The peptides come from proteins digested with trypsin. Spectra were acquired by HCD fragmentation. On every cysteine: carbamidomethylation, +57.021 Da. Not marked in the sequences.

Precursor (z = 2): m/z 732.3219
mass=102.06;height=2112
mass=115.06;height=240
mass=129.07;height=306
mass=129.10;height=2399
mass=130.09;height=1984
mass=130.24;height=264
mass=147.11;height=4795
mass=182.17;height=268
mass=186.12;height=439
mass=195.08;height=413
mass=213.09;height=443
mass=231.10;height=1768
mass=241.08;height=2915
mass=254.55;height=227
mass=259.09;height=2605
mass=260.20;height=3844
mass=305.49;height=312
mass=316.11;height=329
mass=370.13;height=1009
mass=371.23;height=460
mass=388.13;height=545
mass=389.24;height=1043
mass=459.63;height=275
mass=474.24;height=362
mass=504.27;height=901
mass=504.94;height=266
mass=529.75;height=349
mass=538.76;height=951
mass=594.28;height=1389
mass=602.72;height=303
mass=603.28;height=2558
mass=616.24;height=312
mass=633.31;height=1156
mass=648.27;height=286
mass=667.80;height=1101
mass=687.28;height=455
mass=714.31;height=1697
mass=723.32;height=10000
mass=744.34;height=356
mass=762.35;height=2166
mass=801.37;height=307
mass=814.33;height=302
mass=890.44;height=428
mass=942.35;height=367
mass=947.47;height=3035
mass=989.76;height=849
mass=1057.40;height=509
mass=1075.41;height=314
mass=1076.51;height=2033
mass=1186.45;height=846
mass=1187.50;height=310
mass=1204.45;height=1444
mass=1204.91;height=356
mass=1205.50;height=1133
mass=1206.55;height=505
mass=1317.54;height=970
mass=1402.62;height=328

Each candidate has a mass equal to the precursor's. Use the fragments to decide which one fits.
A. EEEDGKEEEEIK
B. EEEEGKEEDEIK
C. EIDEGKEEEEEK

It's B: EEEEGKEEDEIK. Matched b and y ions per candidate: 13 for A, 18 for B and 4 for C.

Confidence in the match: 0.99
Fragment assignments: 723.32 parent-H2O++, 147.11 y1, 260.20 y2, 947.47 y8, 241.08 b2-H2O, 259.09 b2, 603.28 y10++, 129.10 y1-H2O, 762.35 y6, 102.06 a1, 1076.51 y9, 130.09 y1-NH3, 231.10 a2, 1204.45 b10, 594.28 y10-H2O++, 633.31 y5, 667.80 y11++, 389.24 y3, 370.13 b3-H2O, 1317.54 b11, 538.76 y9++, 504.27 y4, 1186.45 b10-H2O, 388.13 b3, 1057.40 b9-H2O, 371.23 y3-H2O, 186.12 int. GK, 890.44 y7, 474.24 y8++, 744.34 y6-H2O, 529.75 y9-H2O++, 316.11 int. EEG, 1075.41 b9